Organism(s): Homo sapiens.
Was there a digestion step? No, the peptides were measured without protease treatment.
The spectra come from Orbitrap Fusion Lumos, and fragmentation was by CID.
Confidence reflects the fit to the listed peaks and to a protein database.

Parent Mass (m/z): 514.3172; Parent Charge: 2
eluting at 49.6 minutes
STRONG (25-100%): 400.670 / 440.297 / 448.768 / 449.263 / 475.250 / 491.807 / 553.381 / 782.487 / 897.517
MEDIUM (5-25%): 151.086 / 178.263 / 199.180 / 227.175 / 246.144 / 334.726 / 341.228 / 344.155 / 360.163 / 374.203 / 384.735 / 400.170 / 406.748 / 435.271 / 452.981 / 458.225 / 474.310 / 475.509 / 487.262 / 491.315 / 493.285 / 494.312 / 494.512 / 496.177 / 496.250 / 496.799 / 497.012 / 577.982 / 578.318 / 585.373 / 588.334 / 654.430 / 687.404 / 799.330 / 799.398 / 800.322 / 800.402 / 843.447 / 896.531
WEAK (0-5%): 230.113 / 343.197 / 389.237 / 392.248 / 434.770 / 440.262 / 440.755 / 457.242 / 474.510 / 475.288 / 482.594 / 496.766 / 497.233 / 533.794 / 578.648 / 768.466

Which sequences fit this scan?
#1 RLAVITQNI (prob. 99%)

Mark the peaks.
y2 (246.144), y3 (374.203), y4 (475.250), y5 (588.334), y6 (687.404), b3 (341.228), b4 (440.297), b5 (553.381), b6 (654.430), b7 (782.487), b8 (896.531), b8 2+ (448.768), y4-H2O (457.242), y4-NH3 (458.225), int TQ (230.113), int ITQ (343.197), int TQN (344.155)

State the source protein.
ATP-dependent translocase ABCB1 (ABCB1, P08183), residues 832 to 840.

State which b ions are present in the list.
b3, b4, b5, b6, b7 and b8.